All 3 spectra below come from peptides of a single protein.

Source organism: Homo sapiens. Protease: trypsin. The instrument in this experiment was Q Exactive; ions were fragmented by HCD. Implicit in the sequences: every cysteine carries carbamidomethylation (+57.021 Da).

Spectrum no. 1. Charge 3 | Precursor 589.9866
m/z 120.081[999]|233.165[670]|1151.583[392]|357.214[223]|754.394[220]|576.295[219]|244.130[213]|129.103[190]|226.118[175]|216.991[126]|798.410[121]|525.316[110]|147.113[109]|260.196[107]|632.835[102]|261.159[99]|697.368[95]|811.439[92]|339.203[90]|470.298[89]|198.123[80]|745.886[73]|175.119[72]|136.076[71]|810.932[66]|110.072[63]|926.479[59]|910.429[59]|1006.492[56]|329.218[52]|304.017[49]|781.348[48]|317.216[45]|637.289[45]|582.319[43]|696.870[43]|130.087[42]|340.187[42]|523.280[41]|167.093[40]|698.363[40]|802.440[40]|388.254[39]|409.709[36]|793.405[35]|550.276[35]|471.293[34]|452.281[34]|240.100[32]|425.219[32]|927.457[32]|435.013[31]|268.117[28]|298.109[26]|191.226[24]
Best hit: FLDKLPQQTGDHAGIK
Reliability: high, 99%
Peaks accounted for:
m/z 120.081[999] F immonium|233.165[670] a2|1151.583[392] y11|357.214[223] internal LDK|754.394[220] y14^2|576.295[219] y11^2|244.130[213] b4-NH3^2|129.103[190] y1-H2O|226.118[175] internal PQ|216.991[126] ?|798.410[121] y8|525.316[110] y5|147.113[109] y1|260.196[107] y2|632.835[102] y12^2|261.159[99] b2|697.368[95] y7|811.439[92] y15^2 isotope|339.203[90] internal LPQ|470.298[89] internal LDKL|198.123[80] internal PQ-CO|745.886[73] b14-H2O^2|175.119[72] ?|136.076[71] ?|810.932[66] y15^2|110.072[63] H immonium|926.479[59] y9|910.429[59] ?|1006.492[56] ?|329.218[52] ?|304.017[49] ?|781.348[48] ?|317.216[45] y3|637.289[45] ?|582.319[43] ?|696.870[43] y13^2|130.087[42] y1-NH3|340.187[42] ?|523.280[41] ?|167.093[40] ?|698.363[40] ?|802.440[40] y15-NH3^2|388.254[39] y4|409.709[36] ?|793.405[35] ?|550.276[35] ?|471.293[34] ?|452.281[34] ?|240.100[32] ?|425.219[32] ?|927.457[32] ?|435.013[31] ?|268.117[28] ?|298.109[26] ?|191.226[24] ?

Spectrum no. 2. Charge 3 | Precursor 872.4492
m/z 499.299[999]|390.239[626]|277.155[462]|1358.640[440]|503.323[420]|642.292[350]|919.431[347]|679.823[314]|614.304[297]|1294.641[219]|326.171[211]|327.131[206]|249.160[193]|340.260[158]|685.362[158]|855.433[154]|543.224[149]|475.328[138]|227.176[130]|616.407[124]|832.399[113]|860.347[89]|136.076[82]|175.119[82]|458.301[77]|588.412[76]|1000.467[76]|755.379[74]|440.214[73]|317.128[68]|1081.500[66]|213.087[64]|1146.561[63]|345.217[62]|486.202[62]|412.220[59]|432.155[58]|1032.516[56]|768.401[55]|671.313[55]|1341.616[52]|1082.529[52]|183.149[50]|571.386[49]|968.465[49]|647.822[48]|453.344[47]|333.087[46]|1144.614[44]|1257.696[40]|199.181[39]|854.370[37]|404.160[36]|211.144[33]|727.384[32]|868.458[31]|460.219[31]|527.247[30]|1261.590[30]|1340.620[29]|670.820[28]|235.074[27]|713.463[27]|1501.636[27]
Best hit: LYILLPLDCGVPDNLSM(ox)ADPNIR
Reliability: high, 99%
Peaks accounted for:
m/z 499.299[999] y4|390.239[626] b3|277.155[462] b2|1358.640[440] y12|503.323[420] b4|642.292[350] internal PLDCGV|919.431[347] y8|679.823[314] y12^2|614.304[297] ?|1294.641[219] y12-CH4SO|326.171[211] internal PLD|327.131[206] internal PDN|249.160[193] a2|340.260[158] internal ILL|685.362[158] y6|855.433[154] y8-CH4SO|543.224[149] internal PLDCG|475.328[138] a4|227.176[130] internal IL|616.407[124] b5|832.399[113] y7|860.347[89] ?|136.076[82] Y immonium|175.119[82] y1|458.301[77] ?|588.412[76] a5|1000.467[76] y18^2|755.379[74] ?|440.214[73] internal PDNL|317.128[68] internal CGV|1081.500[66] ?|213.087[64] internal PD|1146.561[63] y10|345.217[62] ?|486.202[62] internal PLDC|412.220[59] ?|432.155[58] internal DCGV|1032.516[56] y9|768.401[55] y7-CH4SO|671.313[55] y12-NH3^2|1341.616[52] y12-NH3|1082.529[52] ?|183.149[50] internal LP-CO|571.386[49] ?|968.465[49] y18-CH4SO^2|647.822[48] y12-CH4SO^2|453.344[47] ?|333.087[46] internal DCG|1144.614[44] ?|1257.696[40] b11|199.181[39] internal IL-CO|854.370[37] ?|404.160[36] ?|211.144[33] internal LP|727.384[32] ?|868.458[31] ?|460.219[31] y8^2|527.247[30] internal PDNLS|1261.590[30] y11|1340.620[29] y12-H2O|670.820[28] y12-H2O^2|235.074[27] internal SM(ox)|713.463[27] b6|1501.636[27] ?

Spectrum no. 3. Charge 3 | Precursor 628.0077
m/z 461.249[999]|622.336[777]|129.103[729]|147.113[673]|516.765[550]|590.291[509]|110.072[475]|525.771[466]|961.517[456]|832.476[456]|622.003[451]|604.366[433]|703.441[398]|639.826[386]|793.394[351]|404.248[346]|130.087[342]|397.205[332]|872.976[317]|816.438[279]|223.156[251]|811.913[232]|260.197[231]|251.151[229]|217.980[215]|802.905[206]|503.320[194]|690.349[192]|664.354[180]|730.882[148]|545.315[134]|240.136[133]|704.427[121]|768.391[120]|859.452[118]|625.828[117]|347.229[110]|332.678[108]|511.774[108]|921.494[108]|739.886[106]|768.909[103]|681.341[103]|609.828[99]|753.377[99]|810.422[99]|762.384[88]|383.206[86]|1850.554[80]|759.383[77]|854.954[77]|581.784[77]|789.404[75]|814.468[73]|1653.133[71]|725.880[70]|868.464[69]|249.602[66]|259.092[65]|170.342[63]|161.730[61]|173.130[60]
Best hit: HLRQEEKEEVTVGSLK
Reliability: high, 99%
Peaks accounted for:
m/z 461.249[999] b7^2|622.336[777] precursor-NH3^3|129.103[729] y1-H2O|147.113[673] y1|516.765[550] b8-H2O^2|590.291[509] b9^2|110.072[475] H immonium|525.771[466] b8^2|961.517[456] y9|832.476[456] y8|622.003[451] precursor-H2O^3|604.366[433] y6|703.441[398] y7|639.826[386] b10^2|793.394[351] b6|404.248[346] y4|130.087[342] y1-NH3|397.205[332] b6^2|872.976[317] y15^2|816.438[279] y14^2|223.156[251] a2|811.913[232] b14^2|260.197[231] y2|251.151[229] b2|217.980[215] ?|802.905[206] b14-H2O^2|503.320[194] y5|690.349[192] b11^2|664.354[180] b5|730.882[148] b12-H2O^2|545.315[134] y10^2|240.136[133] ?|704.427[121] ?|768.391[120] b13^2|859.452[118] b15-H2O^2|625.828[117] ?|347.229[110] y3|332.678[108] b5^2|511.774[108] ?|921.494[108] b7|739.886[106] b12^2|768.909[103] ?|681.341[103] b11-H2O^2|609.828[99] y11^2|753.377[99] ?|810.422[99] ?|762.384[88] ?|383.206[86] ?|1850.554[80] ?|759.383[77] b13-H2O^2|854.954[77] ?|581.784[77] b9-NH3^2|789.404[75] ?|814.468[73] y8-H2O|1653.133[71] ?|725.880[70] ?|868.464[69] b15^2|249.602[66] ?|259.092[65] internal EE|170.342[63] ?|161.730[61] ?|173.130[60] ?

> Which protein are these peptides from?
Stimulator of interferon genes protein (STING1, Q86WV6).

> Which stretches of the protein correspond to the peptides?
LYILLPLDCGVPDNLSMADPNIR (198-220), FLDKLPQQTGDHAGIK (221-236), HLRQEEKEEVTVGSLK (332-347).

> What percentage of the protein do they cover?
The sequence coverage is 55 of 379 residues, equal to 15%.